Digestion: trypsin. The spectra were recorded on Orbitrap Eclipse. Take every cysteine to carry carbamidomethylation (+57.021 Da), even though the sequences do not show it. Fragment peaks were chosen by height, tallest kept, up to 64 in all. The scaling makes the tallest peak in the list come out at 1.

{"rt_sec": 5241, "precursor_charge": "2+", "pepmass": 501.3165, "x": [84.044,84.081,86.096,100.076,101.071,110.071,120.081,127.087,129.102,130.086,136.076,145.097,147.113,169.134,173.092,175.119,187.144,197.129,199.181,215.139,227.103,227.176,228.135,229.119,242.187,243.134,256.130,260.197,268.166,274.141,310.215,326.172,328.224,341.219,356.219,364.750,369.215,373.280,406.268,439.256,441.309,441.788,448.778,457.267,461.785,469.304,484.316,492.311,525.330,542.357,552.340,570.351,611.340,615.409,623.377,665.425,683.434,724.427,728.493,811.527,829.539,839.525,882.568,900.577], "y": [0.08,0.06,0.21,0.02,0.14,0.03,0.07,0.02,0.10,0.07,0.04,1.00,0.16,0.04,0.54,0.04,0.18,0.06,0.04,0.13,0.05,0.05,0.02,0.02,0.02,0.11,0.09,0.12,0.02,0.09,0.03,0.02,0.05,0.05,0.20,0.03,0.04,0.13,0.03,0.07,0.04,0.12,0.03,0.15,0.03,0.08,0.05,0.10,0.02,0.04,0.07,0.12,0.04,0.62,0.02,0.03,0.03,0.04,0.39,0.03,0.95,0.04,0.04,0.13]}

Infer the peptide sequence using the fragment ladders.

Precursor: m/z 501.3165; charge: 2+; neutral mass: 1000.618 Da.

From a start of water plus a proton (19.018), the y ions read from the C-terminal end:
y1 147.113: +128.095 = K
y2 260.197: +113.084 = L/I
y3 373.280: +113.083 = L/I
y5 615.409: +242.129 = possibly E + L/I, or K + N
y6 728.493: +113.084 = L/I
y7 829.539: +101.046 = T
y8 900.577: +71.038 = A
From the last y ion to the intact peptide (MH+): 101.05 = T

b ions, from the N-terminus, starting at a proton (1.007):
b2 173.092: +172.085 = possibly A + T
b3 274.141: +101.049 = T

So far the sequence reads TATL[242.129]LLK, with masses in place of the unread parts. Leu and Ile weigh the same, so both are written L.

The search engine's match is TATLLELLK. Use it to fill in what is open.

The gap of 242.129 is LE, calculated 242.127.
Total: 1000.617 Da calculated, 1000.618 Da from the precursor.

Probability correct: 99%
Labelled peaks: 84.044 is imm E-H2O | 84.081 is imm K-NH3 | 86.096 is imm L/I | 129.102 is y1-H2O | 130.086 is y1-NH3 | 145.097 is a2 | 147.113 is y1 | 173.092 is b2 | 187.144 is int(TL-CO) | 197.129 is int(TL-H2O) | 199.181 is int(LL-CO) | 215.139 is int(TL) | 227.176 is int(LL) | 242.187 is y2-H2O | 243.134 is int(LE) | 256.130 is b3-H2O | 260.197 is y2 | 274.141 is b3 | 310.215 is int(TLL-H2O) | 328.224 is int(TLL) | 356.219 is int(LLE) | 364.750 is y6^2 | 369.215 is b4-H2O | 373.280 is y3 | 406.268 is y7-H2O^2 | 441.788 is y8-H2O^2 | 457.267 is int(TLLE) | 469.304 is int(LLEL) | 484.316 is y4-H2O | 492.311 is precursor-H2O^2 | 611.340 is b6-H2O | 615.409 is y5 | 724.427 is b7-H2O | 728.493 is y6 | 811.527 is y7-H2O | 829.539 is y7 | 882.568 is y8-H2O | 900.577 is y8